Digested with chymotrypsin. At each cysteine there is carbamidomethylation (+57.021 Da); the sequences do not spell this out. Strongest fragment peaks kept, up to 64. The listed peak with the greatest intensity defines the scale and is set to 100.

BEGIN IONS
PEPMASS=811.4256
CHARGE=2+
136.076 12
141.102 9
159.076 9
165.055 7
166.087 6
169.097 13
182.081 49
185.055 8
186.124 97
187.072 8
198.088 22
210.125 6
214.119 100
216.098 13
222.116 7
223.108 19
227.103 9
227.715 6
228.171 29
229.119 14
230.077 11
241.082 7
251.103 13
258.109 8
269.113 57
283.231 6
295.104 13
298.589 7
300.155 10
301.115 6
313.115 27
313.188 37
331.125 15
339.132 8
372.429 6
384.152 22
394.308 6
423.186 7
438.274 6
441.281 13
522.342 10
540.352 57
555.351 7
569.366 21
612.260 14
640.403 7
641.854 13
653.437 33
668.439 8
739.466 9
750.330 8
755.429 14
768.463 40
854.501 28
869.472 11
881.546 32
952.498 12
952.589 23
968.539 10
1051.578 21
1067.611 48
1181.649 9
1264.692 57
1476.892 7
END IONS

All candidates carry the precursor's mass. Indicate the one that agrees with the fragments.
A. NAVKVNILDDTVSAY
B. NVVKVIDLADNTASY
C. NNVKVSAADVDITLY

The answer is B.

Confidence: firm, 99%
Peak assignments:
m/z 136.076: imm. Y
m/z 159.076: internal AS
m/z 182.081: y1
m/z 186.124: a2
m/z 187.072: internal AD
m/z 198.088: internal NT-H2O
m/z 214.119: b2
m/z 216.098: internal NT
m/z 228.171: internal VK
m/z 229.119: internal ID
m/z 230.077: internal DN
m/z 251.103: y2-H2O
m/z 269.113: y2
m/z 300.155: internal DLA
m/z 301.115: internal ADN
m/z 313.115: internal DNT-H2O
m/z 313.188: b3
m/z 331.125: internal DNT
m/z 423.186: y4-H2O
m/z 441.281: b4
m/z 522.342: b5-H2O
m/z 540.352: b5
m/z 641.854: b12++
m/z 653.437: b6
m/z 768.463: b7
m/z 881.546: b8
m/z 952.589: b9
m/z 1067.611: b10
m/z 1181.649: b11
m/z 1264.692: b12-H2O